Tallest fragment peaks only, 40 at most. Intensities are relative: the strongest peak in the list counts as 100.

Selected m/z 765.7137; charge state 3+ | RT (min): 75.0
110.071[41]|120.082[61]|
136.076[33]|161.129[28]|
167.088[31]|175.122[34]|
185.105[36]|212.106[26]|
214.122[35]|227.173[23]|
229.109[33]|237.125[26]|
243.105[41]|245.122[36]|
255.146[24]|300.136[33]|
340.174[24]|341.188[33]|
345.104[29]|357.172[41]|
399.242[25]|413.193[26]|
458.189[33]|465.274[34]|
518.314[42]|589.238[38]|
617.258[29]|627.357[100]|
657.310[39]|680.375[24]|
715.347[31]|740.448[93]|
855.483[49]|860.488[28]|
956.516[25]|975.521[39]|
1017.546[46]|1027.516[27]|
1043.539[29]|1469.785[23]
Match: QTSGPYVAVSDFSTDLPNQIR 0.90
PTMs: none
Elemental formula: C100H155N27O35
Precursor error: +0.6 ppm
Share of listed intensity explained: 37%
Bonds covered: 6 of 20
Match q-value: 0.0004
Taxon: Corynebacterium glutamicum
Measured neutral mass: 2294.119 Da
Stretches of unproven order: Q1-F12, P17-I20
Assigned peaks: y(5) (627.357), y(6) (740.448), Imm-F (120.082), y(7) (855.483), y(1) (175.122), Imm-Y (136.076), b(7)-H2O (715.347), b(6)-NH3 (617.258), y(9) (1043.539), b(2)-H2O (212.106), y(3)-NH3 (399.242), y(8) (956.516)

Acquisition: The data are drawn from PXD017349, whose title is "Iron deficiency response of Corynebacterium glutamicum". Sample origin: Corynebacterium glutamicum ATCC 13032. Cells disrupted by bead beating; soluble proteins digested in solution with trypsin; ultrafiltered through a 10 kDa filter; nanoLC-MS/MS shotgun (DDA) and SWATH-MS on a TripleTOF 6600. Recorded for this sample: strain: ATCC 13032; genotype: wild type; material: cells; medium: glucose minimal medium; time: late exponential phase; treatment: regular iron; dose: 36 µM iron. Digestion enzyme: trypsin. Mass spectrometer: TripleTOF 6600.